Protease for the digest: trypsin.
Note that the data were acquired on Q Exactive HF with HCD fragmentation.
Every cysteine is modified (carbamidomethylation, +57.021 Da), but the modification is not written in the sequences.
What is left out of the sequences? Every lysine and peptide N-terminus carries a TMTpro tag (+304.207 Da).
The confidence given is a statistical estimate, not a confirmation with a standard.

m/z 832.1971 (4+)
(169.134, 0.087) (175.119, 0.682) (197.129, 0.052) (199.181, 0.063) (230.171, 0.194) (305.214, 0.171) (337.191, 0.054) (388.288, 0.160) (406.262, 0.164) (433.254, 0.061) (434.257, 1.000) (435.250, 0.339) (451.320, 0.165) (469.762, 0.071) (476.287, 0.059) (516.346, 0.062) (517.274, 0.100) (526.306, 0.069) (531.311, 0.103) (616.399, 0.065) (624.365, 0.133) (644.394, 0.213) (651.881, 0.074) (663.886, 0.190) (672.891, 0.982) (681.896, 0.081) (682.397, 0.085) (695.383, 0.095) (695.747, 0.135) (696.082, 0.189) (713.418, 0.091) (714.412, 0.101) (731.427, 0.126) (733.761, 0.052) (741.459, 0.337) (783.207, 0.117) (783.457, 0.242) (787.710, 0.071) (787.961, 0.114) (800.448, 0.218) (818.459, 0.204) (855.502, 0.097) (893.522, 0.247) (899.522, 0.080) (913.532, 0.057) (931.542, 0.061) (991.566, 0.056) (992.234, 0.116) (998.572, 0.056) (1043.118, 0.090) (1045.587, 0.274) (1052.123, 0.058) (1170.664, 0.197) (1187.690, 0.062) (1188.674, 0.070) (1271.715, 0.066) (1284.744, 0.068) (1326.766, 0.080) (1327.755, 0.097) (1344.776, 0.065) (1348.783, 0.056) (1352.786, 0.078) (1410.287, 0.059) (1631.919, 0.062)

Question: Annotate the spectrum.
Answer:
175.119: y1
517.274: y4
337.191: y5++
435.250: y7++
434.257: b1
531.311: b2
644.394: b3
731.427: b4
818.459: b5
931.542: b6
1045.587: b7
469.762: y8-H3PO4++
526.306: y9-H3PO4++
624.365: y11-H3PO4++
1344.776: y12-H3PO4
672.891: y12-H3PO4++
713.418: b4-H2O
800.448: b5-H2O
913.532: b6-H2O
893.522: b11-H3PO4++
406.262: a1
616.399: a3
169.134: internal-PV-CO
197.129: internal-PV
695.383: internal-PVRVQD
305.214: intact tag

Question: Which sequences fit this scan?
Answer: EPLSSINPQKT(ph)PPVLS(ph)PVRVQDR, confident, 99%